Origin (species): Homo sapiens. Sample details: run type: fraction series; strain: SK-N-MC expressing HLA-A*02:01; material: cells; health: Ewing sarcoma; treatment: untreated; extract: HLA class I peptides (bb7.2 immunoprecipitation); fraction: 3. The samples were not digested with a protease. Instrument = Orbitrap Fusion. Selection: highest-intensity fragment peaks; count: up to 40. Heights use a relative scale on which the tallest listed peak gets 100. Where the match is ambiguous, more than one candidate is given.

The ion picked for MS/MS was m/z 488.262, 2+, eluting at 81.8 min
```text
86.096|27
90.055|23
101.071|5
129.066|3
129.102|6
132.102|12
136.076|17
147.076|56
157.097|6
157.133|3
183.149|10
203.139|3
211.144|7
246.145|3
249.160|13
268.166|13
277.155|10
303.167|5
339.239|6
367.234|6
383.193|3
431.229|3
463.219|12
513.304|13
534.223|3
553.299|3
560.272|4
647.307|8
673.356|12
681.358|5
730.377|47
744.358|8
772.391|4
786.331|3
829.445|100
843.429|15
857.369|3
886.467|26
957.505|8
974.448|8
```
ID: YLADPLGVGA (very strong)
Modified residues: none
Elemental formula: C45H70N10O14
Monoisotopic mass: 974.5073 Da
Matched intensity: 82%
Cleavages seen: 7 of 9
Source protein: Uridine diphosphate glucose pyrophosphatase NUDT22 (NUDT22, Q9BRQ3)
Location: 116-125
Protein's organism: Homo sapiens
Neutral mass: 974.509 Da
Stretches of unproven order: Y1-L2, A3-D4
Matched peaks: 829.445 -> b8 | 147.076 -> y2 | 730.377 -> b7 | 86.096 -> imm L/I | 886.467 -> b9 | 90.055 -> y1 | 136.076 -> imm Y | 249.160 -> a2 | 513.304 -> y6 | 268.166 -> internal PLG | 463.219 -> b4 | 673.356 -> b6 | 277.155 -> b2 | 183.149 -> internal PL-CO | 211.144 -> internal PL | 129.102 -> internal GV-CO | 367.234 -> internal PLGV | 157.097 -> internal GV | 303.167 -> y4 | 681.358 -> y8-H2O | 560.272 -> b5 | 246.145 -> y3 | 383.193 -> internal DPLG | 129.066 -> y2-H2O